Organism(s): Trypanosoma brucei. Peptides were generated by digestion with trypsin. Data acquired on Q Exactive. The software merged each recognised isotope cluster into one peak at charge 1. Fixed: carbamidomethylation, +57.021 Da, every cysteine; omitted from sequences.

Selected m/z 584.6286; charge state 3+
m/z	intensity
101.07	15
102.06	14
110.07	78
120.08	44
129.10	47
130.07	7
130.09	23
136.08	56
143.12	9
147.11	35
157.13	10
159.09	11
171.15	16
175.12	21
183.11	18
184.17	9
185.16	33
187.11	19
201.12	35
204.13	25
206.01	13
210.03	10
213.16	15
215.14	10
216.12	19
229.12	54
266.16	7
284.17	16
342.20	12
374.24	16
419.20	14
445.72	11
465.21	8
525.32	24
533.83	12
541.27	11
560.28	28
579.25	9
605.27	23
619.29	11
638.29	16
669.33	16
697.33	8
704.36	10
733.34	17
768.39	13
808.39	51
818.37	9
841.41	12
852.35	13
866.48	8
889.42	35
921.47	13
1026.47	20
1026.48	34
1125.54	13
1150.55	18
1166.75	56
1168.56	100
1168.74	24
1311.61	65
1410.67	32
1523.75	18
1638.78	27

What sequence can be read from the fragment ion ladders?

Precursor m/z 584.6286, charge 3+, neutral mass 1750.864 Da.

Reading the y ions from the C-terminus, with water plus a proton (19.018) as the start:
y1 147.11: +128.09 = K
y2 284.17: +137.06 = H
y(n) 818.37: +534.20 = an unresolved gap
y(n) 889.42: +71.05 = A
y(n) 1026.47: +137.05 = H
y(n) 1125.54: +99.07 = V
y(n) 1311.61: +186.07 = possibly W, or A + D, or E + G (order not shown)
y(n) 1410.67: +99.06 = V
y(n) 1523.75: +113.08 = L/I
y(n) 1638.78: +115.03 = D
From: last y ion; to: whole peptide (MH+); difference: 113.09 = L/I

Series: b; read from: N-terminus; start: a proton (1.007):
b2 229.12: +228.11 = possibly D + L/I, or E + V, or M + P (order not shown)
b3 342.20: +113.08 = L/I

The steps fix LDLV<186.07>VHA<534.20>HK, where a mass stands for residues that they leave open. I and L are not distinguished.

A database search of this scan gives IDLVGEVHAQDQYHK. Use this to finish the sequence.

GE accounts for the 186.07 gap (calc. 186.064).
QDQY accounts for the 534.20 gap (calc. 534.207).
Total: 1750.864 Da calculated, 1750.864 Da from the precursor.

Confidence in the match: 0.99
Fragment annotation: y1 at 147.11; y2 at 284.17; y6 at 818.37; y7 at 889.42; y8 at 1026.47; y9 at 1125.54; y11 at 1311.61; y12 at 1410.67; y13 at 1523.75; y14 at 1638.78; b2 at 229.12; b3 at 342.20; y1-H2O at 129.10; y1-NH3 at 130.09; y2-H2O at 266.16; y12-NH3 2+ at 697.33; a2 at 201.12; Imm-Q at 101.07; Imm-E at 102.06; Imm-H at 110.07; Imm-Y at 136.08